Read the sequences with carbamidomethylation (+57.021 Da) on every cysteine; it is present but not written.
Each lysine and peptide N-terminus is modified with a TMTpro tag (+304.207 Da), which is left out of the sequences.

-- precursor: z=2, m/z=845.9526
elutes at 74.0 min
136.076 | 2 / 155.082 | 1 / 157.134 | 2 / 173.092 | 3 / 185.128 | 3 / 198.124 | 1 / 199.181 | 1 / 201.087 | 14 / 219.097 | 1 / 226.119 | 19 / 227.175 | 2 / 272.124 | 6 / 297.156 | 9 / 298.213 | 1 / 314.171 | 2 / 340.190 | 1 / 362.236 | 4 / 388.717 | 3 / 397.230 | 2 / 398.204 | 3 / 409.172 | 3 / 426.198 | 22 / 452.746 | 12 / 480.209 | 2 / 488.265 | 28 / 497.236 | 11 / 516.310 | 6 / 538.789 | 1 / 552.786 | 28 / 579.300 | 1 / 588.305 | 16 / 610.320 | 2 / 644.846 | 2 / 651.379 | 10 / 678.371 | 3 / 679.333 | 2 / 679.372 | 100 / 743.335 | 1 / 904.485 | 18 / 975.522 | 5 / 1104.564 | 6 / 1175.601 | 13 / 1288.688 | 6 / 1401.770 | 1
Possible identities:
#1 GPGYPQAEALLAEA (99%)
Modifications: only the fixed ones; Monoisotopic mass: 1689.8898 Da; Error: +0.5 ppm; Cleavages seen: 10 of 13; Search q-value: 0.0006; Protein match: Endophilin-A1 (Sh3gl2, Q62420); Location: 83-96; Taxon: Mus musculus; Measured neutral mass: 1689.891 Da; Termini: one end was not made by the enzyme; Residues whose order the peaks leave open: P2-G3, P5-Q6, E13-A14
Peak assignments:
imm Y: 136.076
int PG: 155.082
int AL-CO: 157.134
int AL: 185.128
int PQ-CO: 198.124
int LL-CO: 199.181
y2-H2O+: 201.087
y2+: 219.097
int PQ: 226.119
int LL: 227.175
y3-H2O+: 272.124
int PQA: 297.156
int ALL: 298.213
int EAL: 314.171
b1+: 362.236
int PQAE: 426.198
int PQAEA: 497.236
b3+: 516.310
int PQAEAL: 610.320
a4+: 651.379
b4+: 679.372
b6+: 904.485
b7+: 975.522
b8+: 1104.564
b9+: 1175.601
b10+: 1288.688
b11+: 1401.770

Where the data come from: The sample analysed here came from Mus musculus. Recorded for this sample: extract: streptavidin-enriched biotinylated proteins; fraction: fraction 4. Enzyme used for proteolysis: trypsin. Fragmentation mode: HCD.